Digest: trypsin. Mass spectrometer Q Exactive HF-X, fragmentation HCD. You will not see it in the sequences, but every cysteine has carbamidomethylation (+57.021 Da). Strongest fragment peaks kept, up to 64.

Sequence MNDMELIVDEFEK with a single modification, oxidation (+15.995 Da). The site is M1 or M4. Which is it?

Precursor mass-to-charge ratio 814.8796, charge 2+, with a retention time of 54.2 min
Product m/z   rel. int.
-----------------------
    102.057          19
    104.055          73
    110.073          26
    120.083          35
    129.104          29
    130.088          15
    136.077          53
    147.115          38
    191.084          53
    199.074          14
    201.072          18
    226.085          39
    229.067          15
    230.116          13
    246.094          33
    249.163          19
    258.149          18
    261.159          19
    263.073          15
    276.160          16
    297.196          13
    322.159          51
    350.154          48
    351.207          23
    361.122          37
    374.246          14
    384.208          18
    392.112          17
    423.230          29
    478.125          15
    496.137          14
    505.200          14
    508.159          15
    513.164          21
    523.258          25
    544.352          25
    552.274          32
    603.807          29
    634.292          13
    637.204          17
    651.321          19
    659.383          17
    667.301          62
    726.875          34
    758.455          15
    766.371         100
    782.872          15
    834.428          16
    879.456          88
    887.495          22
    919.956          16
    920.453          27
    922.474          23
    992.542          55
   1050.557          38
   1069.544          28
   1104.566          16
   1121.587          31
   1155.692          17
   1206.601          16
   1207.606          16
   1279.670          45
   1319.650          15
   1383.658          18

It sits on M4: MNDM[Oxidation]ELIVDEFEK. Ion evidence (b(2) at 246.094, b(3) at 361.122 and y(11) at 1383.658) fits M4, not M1.

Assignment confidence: 0.90
Peaks accounted for: 102.057 is E immonium, 104.055 is M immonium, 120.083 is F immonium, 129.104 is y(1)-H2O, 130.088 is y(1)-NH3, 147.115 is y(1), 229.067 is b(2)-NH3, 246.094 is b(2), 258.149 is y(2)-H2O, 263.073 is int(DM[Oxidation]), 276.160 is y(2), 361.122 is b(3), 423.230 is y(3), 505.200 is int(DM[Oxidation]EL), 508.159 is b(4), 552.274 is y(4), 637.204 is b(5), 667.301 is y(5), 766.371 is y(6), 782.872 is precursor-CH4SO^2, 879.456 is y(7), 992.542 is y(8), 1104.566 is y(9)-NH3, 1121.587 is y(9), 1319.650 is y(11)-CH4SO, 1383.658 is y(11)